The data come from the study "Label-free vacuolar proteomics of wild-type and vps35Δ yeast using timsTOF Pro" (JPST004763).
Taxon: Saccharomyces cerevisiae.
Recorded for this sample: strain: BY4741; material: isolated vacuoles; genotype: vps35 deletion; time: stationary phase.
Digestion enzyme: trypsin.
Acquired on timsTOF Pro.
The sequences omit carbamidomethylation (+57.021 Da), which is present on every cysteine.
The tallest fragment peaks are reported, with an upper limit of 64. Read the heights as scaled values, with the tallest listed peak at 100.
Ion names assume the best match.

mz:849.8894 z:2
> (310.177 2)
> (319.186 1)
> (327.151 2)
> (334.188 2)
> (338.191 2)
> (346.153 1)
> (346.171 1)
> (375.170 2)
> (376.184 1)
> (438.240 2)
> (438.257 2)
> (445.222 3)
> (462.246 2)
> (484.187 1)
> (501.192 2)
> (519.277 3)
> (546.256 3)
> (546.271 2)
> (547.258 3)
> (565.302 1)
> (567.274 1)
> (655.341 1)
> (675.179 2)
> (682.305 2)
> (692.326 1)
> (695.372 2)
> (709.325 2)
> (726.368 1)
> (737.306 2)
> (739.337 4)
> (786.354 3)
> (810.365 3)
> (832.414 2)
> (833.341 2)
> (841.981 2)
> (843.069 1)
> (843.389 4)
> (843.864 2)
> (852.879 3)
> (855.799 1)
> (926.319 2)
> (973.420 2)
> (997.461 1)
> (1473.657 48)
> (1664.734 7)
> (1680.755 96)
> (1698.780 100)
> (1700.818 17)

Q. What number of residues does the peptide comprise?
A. Its length is 13 residues.

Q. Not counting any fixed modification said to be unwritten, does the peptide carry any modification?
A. No, none.

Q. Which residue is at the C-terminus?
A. The residue is lysine (K).

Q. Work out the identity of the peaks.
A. 310.18 = y2; 346.15 = b3-NH3; 438.24 = y3; 445.22 = b7++; 462.25 = b4; 546.27 = b5-NH3; 567.27 = y4; 709.33 = b6-NH3; 726.37 = b6; 810.37 = y6; 973.42 = y7; 1473.66 = y11; 1698.78 = precursor

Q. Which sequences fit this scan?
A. QPHVTYYNEEQYK, firm